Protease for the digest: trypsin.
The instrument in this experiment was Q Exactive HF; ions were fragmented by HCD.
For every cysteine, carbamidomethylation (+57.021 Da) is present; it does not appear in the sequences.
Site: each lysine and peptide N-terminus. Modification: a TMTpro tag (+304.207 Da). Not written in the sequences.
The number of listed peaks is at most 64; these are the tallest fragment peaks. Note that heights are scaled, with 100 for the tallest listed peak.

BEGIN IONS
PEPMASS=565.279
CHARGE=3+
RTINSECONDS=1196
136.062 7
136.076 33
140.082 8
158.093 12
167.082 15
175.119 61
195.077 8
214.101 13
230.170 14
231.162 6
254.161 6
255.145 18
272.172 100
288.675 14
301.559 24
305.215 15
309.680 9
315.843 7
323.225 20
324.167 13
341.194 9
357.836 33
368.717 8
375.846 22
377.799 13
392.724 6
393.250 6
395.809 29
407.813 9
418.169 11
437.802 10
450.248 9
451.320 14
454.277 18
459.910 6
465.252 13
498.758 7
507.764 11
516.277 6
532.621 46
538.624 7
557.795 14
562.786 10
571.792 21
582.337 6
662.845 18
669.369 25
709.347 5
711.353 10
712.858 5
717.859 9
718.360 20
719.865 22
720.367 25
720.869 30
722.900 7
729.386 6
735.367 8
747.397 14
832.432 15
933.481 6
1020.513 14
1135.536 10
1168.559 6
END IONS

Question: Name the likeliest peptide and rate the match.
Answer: RDSTYSQLS(ph)PR - very strong

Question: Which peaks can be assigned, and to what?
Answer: 175.119 [y1] | 272.172 [y2] | 231.162 [b1 2+] | 288.675 [b2 2+] | 507.764 [b6 2+] | 571.792 [b7 2+] | 158.093 [y1-NH3] | 254.161 [y2-H2O] | 255.145 [y2-NH3] | 341.194 [y3-H3PO4] | 454.277 [y4-H3PO4] | 582.337 [y5-H3PO4] | 669.369 [y6-H3PO4] | 832.432 [y7-H3PO4] | 933.481 [y8-H3PO4] | 1020.513 [y9-H3PO4] | 1135.536 [y10-H3PO4] | 747.397 [b4-NH3] | 498.758 [b6-H2O 2+] | 562.786 [b7-H2O 2+] | 662.845 [b9-H3PO4 2+] | 532.621 [precursor-H3PO4 3+] | 136.076 [Y immonium] | 305.215 [tag ion]

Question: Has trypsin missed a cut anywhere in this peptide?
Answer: The chain stayed uncut after R1, which makes 1.

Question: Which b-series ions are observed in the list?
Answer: b1, b2, b6 and b7.

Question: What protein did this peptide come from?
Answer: Protein phosphatase 1 regulatory subunit 29 (Elfn2, Q68FM6), residues 742 to 752.

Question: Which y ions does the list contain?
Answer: y1 and y2.